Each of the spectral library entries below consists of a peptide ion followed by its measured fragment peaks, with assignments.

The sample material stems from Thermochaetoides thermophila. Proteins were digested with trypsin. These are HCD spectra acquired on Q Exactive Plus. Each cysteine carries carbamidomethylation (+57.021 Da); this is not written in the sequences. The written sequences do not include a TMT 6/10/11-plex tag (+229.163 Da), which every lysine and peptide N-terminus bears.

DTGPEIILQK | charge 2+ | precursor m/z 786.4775
230.169, int 100 = intact tag
1417.822, int 92
735.976, int 70
345.196, int 68 = b1
376.274, int 66 = y1
1416.833, int 54
955.526, int 53 = b7
842.445, int 52 = b6
729.360, int 50 = b5
617.417, int 48 = y3
730.502, int 42 = y4
777.470, int 42 = p-H2O 2+
1415.831, int 42
1414.830, int 41
504.333, int 40 = y2
248.180, int 33
998.663, int 32
1227.750, int 30 = y9
1068.611, int 29 = b8
1413.841, int 27
673.351, int 26
173.472, int 26
1126.701, int 25 = y8
573.306, int 21
503.266, int 21 = b3
446.243, int 21 = b2
473.325, int 20
1196.674, int 19 = b9
173.462, int 19
764.463, int 18
1069.678, int 18 = y7
997.653, int 16
1342.794, int 16
560.396, int 16
1127.690, int 16
843.586, int 14 = y5
1082.607, int 12
136.075, int 12
788.525, int 12
814.450, int 11 = a6
762.451, int 11
489.359, int 11
1399.803, int 10
701.363, int 10 = a5
735.474, int 10
1011.575, int 10
418.249, int 10 = a2
273.211, int 9
110.071, int 9
776.980, int 9
602.313, int 8
912.508, int 8
1412.843, int 8
1226.771, int 7
120.080, int 7
1398.806, int 7
186.152, int 7
545.312, int 7
659.464, int 7
1050.579, int 7
173.149, int 7
1315.820, int 6
1314.824, int 6
911.506, int 6
Reliability: 90%

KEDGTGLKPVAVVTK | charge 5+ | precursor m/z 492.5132
506.314, int 100 = b8 3+
595.367, int 99 = b11 3+
477.322, int 88 = y2
571.688, int 55 = b10 3+
376.275, int 35 = y1
576.391, int 33 = y3
628.390, int 32 = b12 3+
562.356, int 20
230.170, int 18 = intact tag
586.035, int 17
523.797, int 17 = b6 2+
595.033, int 14
505.980, int 14
416.251, int 14 = b3 2+
496.982, int 13
558.328, int 10
571.356, int 10
619.059, int 9
169.133, int 8 = int. PV-CO
348.697, int 8
268.165, int 7 = int. PVA
683.317, int 7
444.301, int 6
248.180, int 6
110.071, int 6
197.128, int 6 = int. PV
558.381, int 6 = y3-H2O
580.335, int 6 = b7 2+
580.703, int 5
628.057, int 5
568.290, int 5
675.461, int 5 = y4
660.448, int 5
758.976, int 5
591.351, int 4
815.488, int 4
897.412, int 4
892.547, int 4 = b11 2+
625.033, int 4
681.910, int 4
659.946, int 4
239.165, int 4 = y2 2+
782.386, int 4
814.988, int 4
291.183, int 4
813.985, int 4
476.318, int 3
538.666, int 3 = b9 3+
508.018, int 3
487.306, int 3
515.338, int 3
566.341, int 3
455.744, int 3
414.291, int 3
473.327, int 3
680.405, int 3
508.267, int 3
301.206, int 3
746.496, int 3 = y5
500.311, int 3
330.270, int 3
562.024, int 3
778.468, int 3
173.128, int 2
Reliability: 99%

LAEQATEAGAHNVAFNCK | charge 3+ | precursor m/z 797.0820
770.390, int 100
868.452, int 62 = y5
711.861, int 50 = b12 2+
1171.612, int 49 = b10
967.522, int 31 = y6
1081.564, int 29 = y7
110.071, int 28 = imm H
1100.575, int 28 = b9
654.840, int 25 = b11 2+
761.394, int 24 = b13 2+
650.347, int 23 = y3
972.518, int 16 = b7
204.086, int 14
230.170, int 14 = intact tag
138.055, int 14
871.928, int 13
640.842, int 12
791.408, int 12 = p-NH3 3+
742.429, int 11 = b5
697.864, int 10
1043.555, int 10 = b8
536.304, int 10 = y2
252.109, int 10 = int. HN
609.815, int 9 = y8 2+
376.274, int 9 = y1
173.471, int 9
477.757, int 8
543.332, int 8 = b3
952.957, int 8
1539.780, int 8
1118.059, int 8
671.393, int 7 = b4
843.477, int 7 = b6
747.894, int 7
1143.615, int 7 = a10
1117.057, int 7
769.886, int 6
413.236, int 6
168.065, int 6
1218.627, int 6 = y8
1064.535, int 5 = y7-NH3
851.421, int 5 = y5-NH3
550.792, int 5
752.386, int 5 = b13-H2O 2+
522.280, int 5
791.077, int 5 = p-H2O 3+
747.399, int 5
689.351, int 4
1116.554, int 4
1109.550, int 4
1092.532, int 4
186.075, int 4
163.059, int 4
343.252, int 4 = b1
1336.689, int 4
710.370, int 4
422.241, int 4
788.403, int 4 = b14-NH3 2+
709.362, int 4 = y11 2+
660.339, int 4
315.258, int 4 = a1
711.359, int 4
668.851, int 4
1929.593, int 4
Reliability: 99%

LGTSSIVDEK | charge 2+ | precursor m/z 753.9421
230.170, int 100 = intact tag
505.317, int 77 = y2
1349.749, int 75
1352.759, int 74
1002.565, int 72 = b8
1351.759, int 69
544.364, int 69
376.275, int 51 = y1
1164.629, int 45 = y9
530.822, int 45
173.470, int 44
673.401, int 40
451.788, int 37
672.897, int 34
343.253, int 31 = b1
644.385, int 29
580.356, int 28
744.939, int 28 = p-H2O 2+
620.344, int 25 = y3
887.537, int 23 = b7
659.406, int 22
675.385, int 22 = b5
719.412, int 21 = y4
1006.559, int 21 = y7
788.468, int 21 = b6
1348.745, int 20
802.445, int 20
1277.716, int 20
248.180, int 20
972.555, int 19
729.441, int 17
315.258, int 16 = a1
1044.575, int 16
501.321, int 15 = b3
919.526, int 15 = y6
607.341, int 15
495.303, int 14
473.326, int 13 = a3
516.824, int 13
1043.576, int 13
400.275, int 12 = b2
1060.647, int 12
1149.612, int 12
1131.597, int 12 = b9
593.346, int 12
731.930, int 11
543.315, int 11
588.355, int 10 = b4
1052.591, int 10
1159.703, int 10
760.472, int 10 = a6
1107.608, int 10 = y8
794.461, int 10
173.149, int 10
566.360, int 10
173.461, int 9
606.841, int 9
447.312, int 9
1331.739, int 9
272.686, int 9
529.318, int 8
715.439, int 8
1100.614, int 8
747.409, int 8
Reliability: 99%

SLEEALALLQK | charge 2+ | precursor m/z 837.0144
173.466, int 100
943.527, int 89 = b7
230.170, int 86 = intact tag
1518.905, int 83
872.490, int 68 = b6
1056.611, int 67 = b8
376.275, int 67 = y1
759.405, int 60 = b5
617.417, int 58 = y3
504.333, int 57 = y2
1517.906, int 54
801.539, int 51 = y5
688.369, int 49 = b4
730.502, int 43 = y4
828.510, int 38 = p-H2O 2+ isotope
1169.691, int 35 = b9
559.329, int 32 = b3
828.010, int 31 = p-H2O 2+
317.201, int 31 = b1
914.627, int 29 = y6
584.397, int 26
1243.742, int 24 = y9
1516.905, int 24
447.312, int 24
1114.699, int 23 = y8
985.658, int 22 = y7
1443.857, int 22
747.457, int 21
430.285, int 20 = b2
1131.719, int 19
248.181, int 19
1515.897, int 19
814.791, int 18
120.080, int 18
1207.601, int 17
1297.753, int 17 = b10
136.075, int 17
1356.828, int 14 = y10
832.677, int 13
562.337, int 12
513.357, int 11
660.375, int 10 = a4
531.332, int 10 = a3
832.423, int 10
710.411, int 9
709.407, int 9
844.497, int 9 = a6
487.306, int 9 = y2-NH3
731.413, int 9 = a5
173.149, int 9
159.091, int 8
902.494, int 8
289.207, int 7 = a1
463.306, int 7
1500.882, int 7
815.122, int 7
607.374, int 7
186.153, int 7
761.453, int 7
402.292, int 7 = a2
523.344, int 6
823.925, int 6
1514.897, int 6
397.732, int 6
Reliability: 99%